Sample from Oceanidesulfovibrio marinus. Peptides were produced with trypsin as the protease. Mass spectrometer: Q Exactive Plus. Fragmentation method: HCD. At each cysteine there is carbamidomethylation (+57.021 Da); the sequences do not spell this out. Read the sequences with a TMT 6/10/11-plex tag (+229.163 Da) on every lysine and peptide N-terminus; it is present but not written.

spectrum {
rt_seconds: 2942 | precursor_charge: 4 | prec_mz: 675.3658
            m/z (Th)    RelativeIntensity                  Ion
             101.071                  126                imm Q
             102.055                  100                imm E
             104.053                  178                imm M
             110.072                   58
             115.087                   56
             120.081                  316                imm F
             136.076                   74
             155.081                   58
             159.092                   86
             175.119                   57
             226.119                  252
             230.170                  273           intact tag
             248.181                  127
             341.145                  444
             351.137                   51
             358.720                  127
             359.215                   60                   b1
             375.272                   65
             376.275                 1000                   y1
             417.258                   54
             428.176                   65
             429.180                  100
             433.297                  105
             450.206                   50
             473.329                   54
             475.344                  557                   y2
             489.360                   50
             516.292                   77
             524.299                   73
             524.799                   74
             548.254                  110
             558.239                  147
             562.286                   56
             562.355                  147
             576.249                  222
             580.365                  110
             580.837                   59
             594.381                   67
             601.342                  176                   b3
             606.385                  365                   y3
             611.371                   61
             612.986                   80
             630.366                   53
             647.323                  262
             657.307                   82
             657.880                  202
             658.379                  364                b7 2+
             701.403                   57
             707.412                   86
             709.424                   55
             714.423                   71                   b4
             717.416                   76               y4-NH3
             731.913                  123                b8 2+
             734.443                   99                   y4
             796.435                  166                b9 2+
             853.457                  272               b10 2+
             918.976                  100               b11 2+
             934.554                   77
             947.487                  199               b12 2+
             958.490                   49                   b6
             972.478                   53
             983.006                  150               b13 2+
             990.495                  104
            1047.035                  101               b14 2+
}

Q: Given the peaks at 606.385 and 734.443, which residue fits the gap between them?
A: Observed difference: 128.058. Matching residue: glutamine (Q). Residue mass: 128.059.

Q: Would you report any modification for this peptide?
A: No, none.

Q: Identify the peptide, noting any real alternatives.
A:
1. EIELEDKFENMGAQMVK (99%)